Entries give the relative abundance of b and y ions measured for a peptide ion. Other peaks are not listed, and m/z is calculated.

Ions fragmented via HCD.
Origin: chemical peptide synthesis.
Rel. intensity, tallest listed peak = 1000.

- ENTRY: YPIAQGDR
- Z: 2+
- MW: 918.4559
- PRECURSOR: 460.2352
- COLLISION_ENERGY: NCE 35
Peak | Peak m/z | Relative intensity | label
--- | --- | --- | ---
1 | 175.119 | 222 | y1
2 | 238.117 | 5 | y4^2+
3 | 261.123 | 183 | b2
4 | 290.146 | 10 | y2
5 | 330.177 | 9 | y6^2+
6 | 347.167 | 98 | y3
7 | 374.207 | 23 | b3
8 | 378.704 | 651 | y7^2+
9 | 445.245 | 29 | b4
10 | 475.226 | 182 | y4
11 | 546.263 | 1000 | y5
12 | 573.303 | 5 | b5
13 | 659.347 | 597 | y6
14 | 756.400 | 251 | y7
//

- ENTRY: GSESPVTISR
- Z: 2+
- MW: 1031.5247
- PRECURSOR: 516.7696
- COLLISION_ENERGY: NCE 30
Peak | Peak m/z | Relative intensity | label
--- | --- | --- | ---
1 | 145.061 | 133 | b2
2 | 175.119 | 29 | y1
3 | 262.151 | 91 | y2
4 | 274.103 | 65 | b3
5 | 336.706 | 358 | y6^2+
6 | 361.135 | 88 | b4
7 | 375.235 | 71 | y3
8 | 380.222 | 89 | y7^2+
9 | 476.283 | 246 | y4
10 | 575.351 | 108 | y5
11 | 672.404 | 1000 | y6
12 | 759.436 | 424 | y7
13 | 888.479 | 97 | y8
//

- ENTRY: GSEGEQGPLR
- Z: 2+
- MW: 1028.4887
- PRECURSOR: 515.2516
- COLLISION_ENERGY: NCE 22
Peak | Peak m/z | Relative intensity | label
--- | --- | --- | ---
1 | 145.061 | 201 | b2
2 | 175.119 | 251 | y1
3 | 274.103 | 114 | b3
4 | 285.672 | 26 | y5^2+
5 | 288.203 | 29 | y2
6 | 331.125 | 93 | b4
7 | 350.193 | 14 | y6^2+
8 | 378.704 | 18 | y7^2+
9 | 385.256 | 235 | y3
10 | 442.277 | 1000 | y4
11 | 443.225 | 623 | y8^2+
12 | 460.167 | 204 | b5
13 | 486.741 | 156 | y9^2+
14 | 570.336 | 695 | y5
15 | 588.226 | 238 | b6
16 | 645.247 | 66 | b7
17 | 699.378 | 224 | y6
18 | 742.300 | 8 | b8
19 | 756.400 | 967 | y7
20 | 855.384 | 78 | b9
21 | 885.442 | 190 | y8
//

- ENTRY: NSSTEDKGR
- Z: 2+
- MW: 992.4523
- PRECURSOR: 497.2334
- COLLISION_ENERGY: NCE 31
Peak | Peak m/z | Relative intensity | label
--- | --- | --- | ---
1 | 175.119 | 97 | y1
2 | 202.082 | 498 | b2
3 | 232.140 | 120 | y2
4 | 353.180 | 181 | y6^2+
5 | 360.235 | 368 | y3
6 | 396.696 | 524 | y7^2+
7 | 440.212 | 690 | y8^2+
8 | 475.262 | 290 | y4
9 | 604.305 | 346 | y5
10 | 705.353 | 578 | y6
11 | 792.385 | 1000 | y7
12 | 879.417 | 233 | y8
//

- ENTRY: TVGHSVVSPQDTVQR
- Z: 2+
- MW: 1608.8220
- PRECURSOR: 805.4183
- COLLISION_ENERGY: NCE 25
Peak | Peak m/z | Relative intensity | label
--- | --- | --- | ---
1 | 175.119 | 57 | y1
2 | 201.123 | 65 | b2
3 | 303.178 | 36 | y2
4 | 395.204 | 420 | b4
5 | 482.236 | 279 | b5
6 | 503.294 | 213 | y4
7 | 581.304 | 460 | b6
8 | 618.321 | 40 | y5
9 | 676.849 | 262 | y12^2+
10 | 680.373 | 512 | b7
11 | 705.360 | 812 | y13^2+
12 | 754.894 | 46 | y14^2+
13 | 767.405 | 250 | b8
14 | 843.432 | 604 | y7
15 | 930.464 | 1000 | y8
16 | 1029.532 | 809 | y9
17 | 1107.543 | 92 | b11
18 | 1128.601 | 347 | y10
19 | 1215.633 | 598 | y11
20 | 1409.713 | 32 | y13
21 | 1435.718 | 35 | b14
//

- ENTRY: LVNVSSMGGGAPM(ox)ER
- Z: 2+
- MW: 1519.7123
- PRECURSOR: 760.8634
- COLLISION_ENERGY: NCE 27
Peak | Peak m/z | Relative intensity | label
--- | --- | --- | ---
1 | 175.119 | 42 | y1
2 | 213.160 | 179 | b2
3 | 304.162 | 25 | y2
4 | 327.203 | 692 | b3
5 | 426.271 | 186 | b4
6 | 513.303 | 89 | b5
7 | 548.250 | 393 | y4
8 | 597.766 | 23 | y12^2+
9 | 600.335 | 27 | b6
10 | 619.287 | 83 | y5
11 | 654.787 | 65 | y13^2+
12 | 676.308 | 142 | y6
13 | 731.376 | 55 | b7
14 | 733.330 | 250 | y7
15 | 788.397 | 33 | b8
16 | 790.351 | 831 | y8
17 | 902.440 | 23 | b10
18 | 921.392 | 326 | y9
19 | 973.477 | 50 | b11
20 | 1008.424 | 525 | y10
21 | 1095.456 | 1000 | y11
22 | 1194.524 | 176 | y12
23 | 1308.567 | 208 | y13
//

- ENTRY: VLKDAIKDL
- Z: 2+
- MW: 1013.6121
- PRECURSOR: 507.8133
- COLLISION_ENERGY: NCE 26
Peak | Peak m/z | Relative intensity | label
--- | --- | --- | ---
1 | 132.102 | 72 | y1
2 | 213.160 | 314 | b2
3 | 247.129 | 386 | y2
4 | 341.255 | 20 | b3
5 | 375.224 | 229 | y3
6 | 384.753 | 60 | b7^2+
7 | 401.737 | 1000 | y7^2+
8 | 442.266 | 612 | b8^2+
9 | 456.282 | 107 | b4
10 | 458.279 | 479 | y8^2+
11 | 488.308 | 87 | y4
12 | 527.319 | 87 | b5
13 | 559.345 | 121 | y5
14 | 640.403 | 297 | b6
15 | 674.372 | 519 | y6
16 | 768.498 | 165 | b7
17 | 802.467 | 963 | y7
18 | 883.525 | 32 | b8
19 | 915.551 | 148 | y8
//

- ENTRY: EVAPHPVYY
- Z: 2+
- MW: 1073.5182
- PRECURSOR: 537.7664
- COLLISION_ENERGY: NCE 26
Peak | Peak m/z | Relative intensity | label
--- | --- | --- | ---
1 | 182.081 | 1000 | y1
2 | 229.118 | 199 | b2
3 | 300.155 | 28 | b3
4 | 345.145 | 464 | y2
5 | 388.192 | 25 | y6^2+
6 | 423.711 | 32 | y7^2+
7 | 447.229 | 14 | b8^2+
8 | 534.267 | 51 | b5
9 | 541.266 | 134 | y4
10 | 678.325 | 116 | y5
11 | 730.388 | 155 | b7
12 | 775.377 | 252 | y6
13 | 846.414 | 486 | y7
14 | 893.452 | 207 | b8
15 | 945.483 | 26 | y8
//

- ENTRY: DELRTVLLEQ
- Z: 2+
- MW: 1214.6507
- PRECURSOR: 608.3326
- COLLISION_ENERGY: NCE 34
Peak | Peak m/z | Relative intensity | label
--- | --- | --- | ---
1 | 147.076 | 1000 | y1
2 | 245.077 | 50 | b2
3 | 276.119 | 147 | y2
4 | 308.158 | 3 | b5^2+
5 | 357.693 | 25 | b6^2+
6 | 358.161 | 10 | b3
7 | 389.203 | 43 | y3
8 | 414.235 | 24 | b7^2+
9 | 470.777 | 5 | b8^2+
10 | 502.287 | 14 | y4
11 | 514.262 | 61 | b4
12 | 615.310 | 48 | b5
13 | 714.378 | 223 | b6
14 | 827.462 | 650 | b7
15 | 858.504 | 19 | y7
16 | 940.546 | 538 | b8
17 | 971.588 | 23 | y8
18 | 1069.589 | 438 | b9
//